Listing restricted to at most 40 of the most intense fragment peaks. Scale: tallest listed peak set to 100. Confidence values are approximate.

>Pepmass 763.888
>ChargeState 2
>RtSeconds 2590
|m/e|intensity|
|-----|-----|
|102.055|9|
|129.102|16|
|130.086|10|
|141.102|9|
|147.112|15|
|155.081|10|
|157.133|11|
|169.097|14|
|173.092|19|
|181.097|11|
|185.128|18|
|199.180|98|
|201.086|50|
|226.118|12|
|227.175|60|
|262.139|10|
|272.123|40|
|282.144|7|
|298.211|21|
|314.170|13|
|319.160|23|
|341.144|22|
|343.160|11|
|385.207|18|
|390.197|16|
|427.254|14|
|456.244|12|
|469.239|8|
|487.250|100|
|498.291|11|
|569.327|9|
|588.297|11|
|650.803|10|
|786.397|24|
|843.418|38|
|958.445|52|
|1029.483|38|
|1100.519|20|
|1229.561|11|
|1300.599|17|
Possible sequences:
1. IIAEAAN[+0.9840]GPTTPAGDK - 0.99
Modifications: deamidation on N7 | Chemical formula: C65H107N17O25 | Calculated monoisotopic mass: 1525.7624 Da | Explained intensity: 97% | Bonds covered: 13 of 15 | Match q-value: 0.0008 | Source protein: glutamate dehydrogenase [NAD(P)(+)] (bma-gdh-1.1, A0A0K0JSW1) | Organism: Brugia malayi | Order not fixed by the main ion series: P9-T10
Peak assignments:
147.11 → y1
262.14 → y2
319.16 → y3
390.20 → y4
487.25 → y5
588.30 → y6
786.40 → y8
843.42 → y9
958.45 → y10
1029.48 → y11
1100.52 → y12
1229.56 → y13
1300.60 → y14
650.80 → y14^2
227.18 → b2
298.21 → b3
427.25 → b4
498.29 → b5
569.33 → b6
129.10 → y1-H2O
130.09 → y1-NH3
469.24 → y5-H2O
199.18 → a2
141.10 → internal PA-CO
155.08 → internal GP
157.13 → internal IA-CO
169.10 → internal PA
173.09 → internal AE-CO
185.13 → internal IA
201.09 → internal AE
226.12 → internal PAG
272.12 → internal AEA
314.17 → internal IAE
341.14 → internal AN[+0.9840]GP
343.16 → internal AEAA
385.21 → internal IAEA
102.06 → immonium E

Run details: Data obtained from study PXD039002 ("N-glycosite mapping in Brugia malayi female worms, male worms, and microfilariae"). The specimen is from Brugia malayi. Recorded for this sample: material: microfilariae; time: microfilariae; treatment: PNGase F deglycosylation in 18O water; extract: total tryptic peptides (no enrichment). The digesting enzyme was trypsin. Precursors were fragmented using HCD; instrument: Q Exactive.